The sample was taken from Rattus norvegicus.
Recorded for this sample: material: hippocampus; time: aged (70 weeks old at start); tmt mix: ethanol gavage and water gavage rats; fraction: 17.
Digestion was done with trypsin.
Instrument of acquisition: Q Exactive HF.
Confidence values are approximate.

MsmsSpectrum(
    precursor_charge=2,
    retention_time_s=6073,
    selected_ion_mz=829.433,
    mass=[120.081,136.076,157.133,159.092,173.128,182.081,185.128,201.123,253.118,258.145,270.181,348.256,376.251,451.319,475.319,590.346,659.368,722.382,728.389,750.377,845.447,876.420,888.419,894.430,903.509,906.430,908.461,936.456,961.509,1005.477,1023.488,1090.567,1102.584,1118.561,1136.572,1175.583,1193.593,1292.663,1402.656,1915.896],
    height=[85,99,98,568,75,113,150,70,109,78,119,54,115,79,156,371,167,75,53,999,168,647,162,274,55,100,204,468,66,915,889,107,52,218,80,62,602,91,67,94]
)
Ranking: {"(tmtpro)-AVDC(cam)WSIGVIAY": "near certain, 99%"}
Chemical formula: C70[13C]7H117N15[15N]2O21S
Calculated monoisotopic mass: 1656.8506 Da
Intensity explained: 76%
Backbone bonds with an ion: 11 of 11
Neutral mass: 1656.851 Da
Residues whose order the peaks leave open: none
Labelled peaks: Imm-Y 136.08, internal-IA-CO 157.13, Imm-W 159.09, internal-SI-CO 173.13, y1 182.08, internal-IA 185.13, internal-SI 201.12, y2 253.12, internal-SIG 258.15, internal-IGV 270.18, a1 348.26, b1 376.25, b2 475.32, b3 590.35, a4 722.38, b4 750.38, a5 908.46, b5 936.46, b6-H2O 1005.48, b6 1023.49, b7-H2O 1118.56, b7 1136.57, b8-H2O 1175.58, b8 1193.59, b9 1292.66